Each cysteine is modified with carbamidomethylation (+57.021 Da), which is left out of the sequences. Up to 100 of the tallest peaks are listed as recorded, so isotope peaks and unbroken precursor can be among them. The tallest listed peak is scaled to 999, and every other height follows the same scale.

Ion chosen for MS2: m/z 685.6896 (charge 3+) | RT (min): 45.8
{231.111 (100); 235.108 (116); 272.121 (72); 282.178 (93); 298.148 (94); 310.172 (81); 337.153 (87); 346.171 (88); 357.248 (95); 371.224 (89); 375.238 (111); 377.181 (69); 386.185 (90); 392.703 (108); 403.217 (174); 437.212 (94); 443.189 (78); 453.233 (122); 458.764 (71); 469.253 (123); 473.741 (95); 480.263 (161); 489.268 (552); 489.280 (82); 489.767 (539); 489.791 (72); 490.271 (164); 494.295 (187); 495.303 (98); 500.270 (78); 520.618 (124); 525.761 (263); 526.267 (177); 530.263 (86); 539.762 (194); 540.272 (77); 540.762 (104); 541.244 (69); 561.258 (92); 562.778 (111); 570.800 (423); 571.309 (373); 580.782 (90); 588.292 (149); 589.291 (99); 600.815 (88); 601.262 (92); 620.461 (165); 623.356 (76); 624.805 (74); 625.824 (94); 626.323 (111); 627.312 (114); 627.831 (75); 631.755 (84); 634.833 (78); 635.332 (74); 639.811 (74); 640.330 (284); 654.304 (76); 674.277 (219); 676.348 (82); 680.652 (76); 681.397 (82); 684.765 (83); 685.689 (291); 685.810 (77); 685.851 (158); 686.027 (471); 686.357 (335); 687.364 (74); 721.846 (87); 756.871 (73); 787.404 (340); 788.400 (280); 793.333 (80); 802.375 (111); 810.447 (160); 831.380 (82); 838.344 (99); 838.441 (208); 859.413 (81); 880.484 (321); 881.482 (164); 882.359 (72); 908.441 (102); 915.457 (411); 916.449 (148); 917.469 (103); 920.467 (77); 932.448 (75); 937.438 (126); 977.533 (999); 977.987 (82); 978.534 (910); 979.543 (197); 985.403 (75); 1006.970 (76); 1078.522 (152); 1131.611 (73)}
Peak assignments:
310.172 y2 +YK
494.295 y4 +LA
880.484 y8
977.533 y9 +P
489.268 y9++
570.800 y10++ +Y
634.833 y11++ +Q
640.330 b6
787.404 b7 +F
915.457 b8 +Q
1078.522 b9 +Y
539.762 b9++
588.292 b10++ +P
480.263 y9-H2O++
625.824 y11-H2O++
626.323 y11-NH3++
756.871 y13-H2O++
685.689 precursor+++
489.767 y9++ isotope
490.271 y9++ 2nd isotope
495.303 y4 isotope
635.332 y11++ isotope
686.027 precursor+++ isotope
686.357 precursor+++ 2nd isotope
881.482 y8 isotope
978.534 y9 isotope
979.543 y9 2nd isotope
Assignment: LKDPAN[Deamidated]FQYPAESVLAYK, 85% or something else, 15%
Formula: C96H143N21O29
Theoretical neutral mass: 2054.0361 Da
Matched intensity: 50%
Backbone bonds with an ion: 7 of 17
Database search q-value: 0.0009
Protein match: NAD(P)H dehydrogenase [quinone] 1 (NQO1, P15559)
Residues: 60-77
Neutral mass: 2054.047 Da
Order not fixed by the main ion series: L1-N6, A11-V14, L15-A16, Y17-K18

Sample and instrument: The study's record names Homo sapiens and Sus scrofa domesticus. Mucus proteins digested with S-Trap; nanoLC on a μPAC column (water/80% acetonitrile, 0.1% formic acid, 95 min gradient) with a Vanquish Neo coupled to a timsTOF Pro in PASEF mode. Cleavage enzyme: trypsin. Recorded on Bruker Daltonics timsTOF series.